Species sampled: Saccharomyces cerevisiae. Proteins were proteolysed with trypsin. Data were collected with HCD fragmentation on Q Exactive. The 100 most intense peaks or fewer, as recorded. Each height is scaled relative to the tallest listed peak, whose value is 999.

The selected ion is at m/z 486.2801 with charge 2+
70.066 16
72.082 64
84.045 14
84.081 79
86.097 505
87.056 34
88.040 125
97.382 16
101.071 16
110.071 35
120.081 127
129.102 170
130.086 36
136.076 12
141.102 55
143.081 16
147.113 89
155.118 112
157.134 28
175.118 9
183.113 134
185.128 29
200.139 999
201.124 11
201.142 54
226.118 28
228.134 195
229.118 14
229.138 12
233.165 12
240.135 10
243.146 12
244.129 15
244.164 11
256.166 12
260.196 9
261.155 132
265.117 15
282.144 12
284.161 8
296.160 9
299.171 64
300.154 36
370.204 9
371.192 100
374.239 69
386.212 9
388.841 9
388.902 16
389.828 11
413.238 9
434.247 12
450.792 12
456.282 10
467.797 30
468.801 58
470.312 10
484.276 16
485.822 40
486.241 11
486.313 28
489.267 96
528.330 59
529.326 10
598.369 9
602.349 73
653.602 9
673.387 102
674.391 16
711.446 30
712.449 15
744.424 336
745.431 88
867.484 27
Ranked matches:
  NIAAIDLNK - 99%
Modifications: none
Calculated mass: 970.5447 Da
Error: +0.9 ppm
Bonds covered: 7 of 8
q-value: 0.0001
Protein's organism: Saccharomyces cerevisiae
Measured neutral mass: 970.546 Da
Stretches of unproven order: N1-I2
Interpreted peaks:
imm. K-NH3: 84.081
imm. L/I: 86.097
a1: 87.056
imm. D: 88.040
y1-H2O: 129.102
y1-NH3: 130.086
internal AA: 143.081
y1: 147.113
internal IA-CO: 157.134
internal IA: 185.128
a2: 200.139
internal ID-CO: 201.124
a2 M+1: 201.142
b2: 228.134
internal ID: 229.118
b2 M+1: 229.138
y2-H2O: 243.146
y2-NH3: 244.129
internal IAA: 256.166
y2: 261.155
b3-NH3: 282.144
b3: 299.171
internal AID: 300.154
b4: 370.204
internal AAID: 371.192
y3: 374.239
internal AIDL: 413.238
y4: 489.267
y5: 602.349
y6: 673.387
y6 M+1: 674.391
y7: 744.424
y7 M+1: 745.431